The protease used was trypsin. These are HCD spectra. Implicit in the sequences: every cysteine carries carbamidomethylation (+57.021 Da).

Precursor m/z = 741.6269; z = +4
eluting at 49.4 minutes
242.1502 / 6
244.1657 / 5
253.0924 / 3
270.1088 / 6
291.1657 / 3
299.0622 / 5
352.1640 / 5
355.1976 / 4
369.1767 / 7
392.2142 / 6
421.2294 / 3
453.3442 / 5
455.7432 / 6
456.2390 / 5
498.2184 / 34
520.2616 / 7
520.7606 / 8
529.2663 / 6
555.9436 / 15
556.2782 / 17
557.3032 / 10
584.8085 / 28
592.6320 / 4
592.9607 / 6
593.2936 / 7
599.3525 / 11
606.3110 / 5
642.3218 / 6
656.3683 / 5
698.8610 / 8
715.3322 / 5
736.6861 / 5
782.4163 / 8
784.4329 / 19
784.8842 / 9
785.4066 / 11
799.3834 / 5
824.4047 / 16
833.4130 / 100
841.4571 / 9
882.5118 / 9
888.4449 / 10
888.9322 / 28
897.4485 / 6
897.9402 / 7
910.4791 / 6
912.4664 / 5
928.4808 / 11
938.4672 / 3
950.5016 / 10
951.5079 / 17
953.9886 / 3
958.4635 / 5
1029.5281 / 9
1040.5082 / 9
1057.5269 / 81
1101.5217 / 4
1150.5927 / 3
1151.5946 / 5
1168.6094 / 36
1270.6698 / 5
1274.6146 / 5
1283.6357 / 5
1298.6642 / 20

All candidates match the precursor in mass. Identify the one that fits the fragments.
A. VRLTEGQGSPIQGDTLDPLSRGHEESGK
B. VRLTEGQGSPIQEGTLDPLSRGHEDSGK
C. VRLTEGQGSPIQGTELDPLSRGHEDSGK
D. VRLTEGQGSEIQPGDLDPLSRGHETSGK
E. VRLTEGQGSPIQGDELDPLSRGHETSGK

VRLTEGQGSEIQPGDLDPLSRGHETSGK, option D.

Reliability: 0.99
Labelled peaks: 833.4130 = y16²⁺, 1057.5269 = b10, 1168.6094 = y11, 498.2184 = internal PGDLD, 888.9322 = y17-NH3²⁺, 584.8085 = y11²⁺, 1298.6642 = b12, 784.4329 = b7, 556.2782 = y16³⁺ 13C, 824.4047 = y16-H2O²⁺, 555.9436 = y16³⁺, 928.4808 = b9, 599.3525 = b5, 888.4449 = y17-H2O²⁺, 784.8842 = y15²⁺, 1029.5281 = a10, 841.4571 = b8, 1040.5082 = b10-NH3, 520.7606 = b10-NH3²⁺, 698.8610 = y13²⁺, 520.2616 = b10-H2O²⁺, 455.7432 = b9-H2O²⁺, 529.2663 = b10²⁺, 270.1088 = internal PGD, 392.2142 = y4, 897.4485 = y17²⁺, 242.1502 = internal IQ, 910.4791 = b9-H2O, 642.3218 = y12²⁺, 958.4635 = y9, 1283.6357 = y12, 656.3683 = b6, 1270.6698 = a12, 715.3322 = y7, 1151.5946 = y11-NH3, 456.2390 = b9-NH3²⁺, 938.4672 = b18-NH3²⁺, 953.9886 = y18²⁺, 1150.5927 = y11-H2O, 421.2294 = b8²⁺, 291.1657 = y3